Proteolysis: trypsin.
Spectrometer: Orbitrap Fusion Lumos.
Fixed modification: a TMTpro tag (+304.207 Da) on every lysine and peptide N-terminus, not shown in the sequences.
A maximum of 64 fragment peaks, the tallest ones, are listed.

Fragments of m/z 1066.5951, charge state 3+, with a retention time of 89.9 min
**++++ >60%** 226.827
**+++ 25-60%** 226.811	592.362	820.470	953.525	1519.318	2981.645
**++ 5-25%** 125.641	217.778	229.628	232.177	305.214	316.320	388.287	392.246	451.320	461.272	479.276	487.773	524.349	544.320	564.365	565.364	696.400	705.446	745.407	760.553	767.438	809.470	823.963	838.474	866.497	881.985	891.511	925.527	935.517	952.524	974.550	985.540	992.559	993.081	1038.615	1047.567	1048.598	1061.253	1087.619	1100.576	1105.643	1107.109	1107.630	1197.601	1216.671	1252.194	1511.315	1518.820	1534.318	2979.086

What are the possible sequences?
  SSILDATIFLADKNDFAAMNK	99%

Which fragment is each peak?
whole tag 305.214; b1 392.246; y1 451.320; b2-H2O 461.272; b2 479.276; a3 564.365; y2 565.364; b3 592.362; y3 696.400; b4 705.446; y4 767.438; b5 820.470; y9^2+ 823.963; y5 838.474; b6 891.511; b7-H2O 974.550; y6 985.540; b7 992.559; b8-H2O 1087.619; y7 1100.576; b8 1105.643; b15^2+ 1107.109; y8-NH3 1197.601

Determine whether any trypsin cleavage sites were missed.
The count is 1, after K13.

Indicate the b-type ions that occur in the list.
b1, b2, b3, b4, b5, b6, b7, b8 and b15.

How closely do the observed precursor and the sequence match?
The calculated m/z equals 1066.5947; accordingly, the error equals +0.3 ppm.